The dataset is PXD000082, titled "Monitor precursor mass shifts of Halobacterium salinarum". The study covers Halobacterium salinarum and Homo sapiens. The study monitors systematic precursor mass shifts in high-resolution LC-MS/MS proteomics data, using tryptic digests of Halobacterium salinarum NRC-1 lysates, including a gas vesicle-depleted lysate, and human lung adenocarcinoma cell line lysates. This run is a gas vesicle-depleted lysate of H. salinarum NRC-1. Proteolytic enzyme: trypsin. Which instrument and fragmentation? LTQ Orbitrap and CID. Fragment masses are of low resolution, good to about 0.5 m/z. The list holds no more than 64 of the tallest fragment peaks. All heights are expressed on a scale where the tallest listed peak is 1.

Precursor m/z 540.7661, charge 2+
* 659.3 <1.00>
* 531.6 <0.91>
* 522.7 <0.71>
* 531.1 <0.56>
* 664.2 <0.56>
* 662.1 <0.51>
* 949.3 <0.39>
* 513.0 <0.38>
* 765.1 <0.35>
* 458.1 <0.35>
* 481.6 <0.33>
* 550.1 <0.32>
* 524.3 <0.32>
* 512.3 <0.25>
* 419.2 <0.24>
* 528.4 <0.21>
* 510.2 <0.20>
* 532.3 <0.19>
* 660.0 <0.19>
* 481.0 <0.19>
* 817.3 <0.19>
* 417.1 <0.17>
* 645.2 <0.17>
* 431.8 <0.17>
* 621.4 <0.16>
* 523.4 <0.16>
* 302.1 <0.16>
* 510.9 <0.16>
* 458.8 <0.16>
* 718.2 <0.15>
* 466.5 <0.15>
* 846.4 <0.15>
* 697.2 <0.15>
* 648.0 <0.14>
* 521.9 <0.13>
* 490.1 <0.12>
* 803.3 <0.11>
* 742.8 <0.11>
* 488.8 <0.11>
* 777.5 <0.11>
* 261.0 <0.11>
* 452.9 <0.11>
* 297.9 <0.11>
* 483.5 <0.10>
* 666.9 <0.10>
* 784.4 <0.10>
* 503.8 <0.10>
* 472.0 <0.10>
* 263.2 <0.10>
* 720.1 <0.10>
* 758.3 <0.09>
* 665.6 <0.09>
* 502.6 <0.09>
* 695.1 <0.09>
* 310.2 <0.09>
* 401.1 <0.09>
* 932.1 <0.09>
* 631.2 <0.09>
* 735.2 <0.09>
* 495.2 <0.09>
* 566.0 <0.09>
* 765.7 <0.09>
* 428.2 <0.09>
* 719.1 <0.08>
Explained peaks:
261.0 → y2
417.1 → b4
419.2 → y4
531.1 → b5
531.6 → p-H2O++
550.1 → y5
645.2 → b6-NH3
662.1 → b6
664.2 → y6
765.1 → y7
803.3 → b8-NH3
949.3 → b9
Candidates:
- TTITNMGTEL (confidence 0.99)
PTMs: none
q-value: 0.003
Source protein: Aconitase (can, Q9HMF1)
Protein positions: 208-217
Measured neutral mass: 1079.518 Da
Specificity: one end was not made by the enzyme